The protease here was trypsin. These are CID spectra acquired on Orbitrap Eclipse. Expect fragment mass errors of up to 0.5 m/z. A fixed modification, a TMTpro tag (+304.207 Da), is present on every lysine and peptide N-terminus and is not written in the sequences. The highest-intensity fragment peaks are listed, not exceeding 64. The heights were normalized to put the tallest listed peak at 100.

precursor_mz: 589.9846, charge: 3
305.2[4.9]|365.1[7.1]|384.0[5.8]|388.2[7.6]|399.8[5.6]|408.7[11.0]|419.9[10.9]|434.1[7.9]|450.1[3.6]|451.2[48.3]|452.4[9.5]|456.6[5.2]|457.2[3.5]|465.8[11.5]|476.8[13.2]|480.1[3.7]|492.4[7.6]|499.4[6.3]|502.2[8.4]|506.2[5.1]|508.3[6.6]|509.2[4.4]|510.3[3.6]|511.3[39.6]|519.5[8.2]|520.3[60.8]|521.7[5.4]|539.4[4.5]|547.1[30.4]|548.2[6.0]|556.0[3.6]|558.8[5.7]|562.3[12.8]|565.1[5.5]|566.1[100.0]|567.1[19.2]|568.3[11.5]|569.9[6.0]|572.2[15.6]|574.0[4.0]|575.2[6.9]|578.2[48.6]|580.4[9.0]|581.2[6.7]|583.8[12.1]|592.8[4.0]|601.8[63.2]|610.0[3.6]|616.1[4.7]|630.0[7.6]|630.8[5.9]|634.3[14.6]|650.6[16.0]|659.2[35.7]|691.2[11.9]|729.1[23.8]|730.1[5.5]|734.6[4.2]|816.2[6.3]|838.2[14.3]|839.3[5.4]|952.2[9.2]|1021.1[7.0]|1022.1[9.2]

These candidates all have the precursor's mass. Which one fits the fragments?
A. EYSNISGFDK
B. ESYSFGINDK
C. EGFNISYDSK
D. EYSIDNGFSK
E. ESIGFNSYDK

Selected: E, ESIGFNSYDK.

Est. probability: 99%
Annotated peaks:
- 451.2: y_1+
- 566.1: y_2+
- 729.1: y_3+
- 816.2: y_4+
- 408.7: y_4++
- 465.8: y_5++
- 691.2: b_4+
- 838.2: b_5+
- 419.9: b_5++
- 952.2: b_6+
- 476.8: b_6++
- 520.3: b_7++
- 601.8: b_8++
- 659.2: b_9++
- 616.1: b_3-H2O+
- 511.3: b_7-H2O++
- 650.6: b_9-H2O++ or b_9-NH3++
- 583.8: parent-H2O+++
- 452.4: y_1+ 13C
- 567.1: y_2+ 13C
- 730.1: y_3+ 13C
- 839.3: b_5+ 13C